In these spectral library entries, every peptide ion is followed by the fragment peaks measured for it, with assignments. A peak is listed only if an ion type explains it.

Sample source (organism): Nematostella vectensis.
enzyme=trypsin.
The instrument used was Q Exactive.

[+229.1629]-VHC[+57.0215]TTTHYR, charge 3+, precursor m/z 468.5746
[110.07, 100] imm(H)
[112.09, 4] imm(R-NH3)
[133.04, 54] imm(C(cam))
[136.08, 5] imm(Y)
[158.09, 5] y1-NH3+
[175.12, 33] y1+
[230.17, 30] tag ion
[273.13, 3] internal-HY-CO
[288.65, 5] y4++
[301.13, 5] internal-HY
[301.24, 22] a1+
[321.15, 5] y2-NH3+
[329.24, 61] b1+
[338.18, 17] y2+
[340.16, 4] internal-TTH
[438.30, 64] a2+
[458.21, 7] y3-NH3+
[466.30, 87] b2+
[475.24, 32] y3+
[576.29, 26] y4+
[598.33, 27] a3+
[626.33, 15] b3+
[677.33, 29] y5+
[709.36, 3] b4-H2O+
[778.38, 19] y6+
[938.41, 8] y7+
Estimated probability: 99%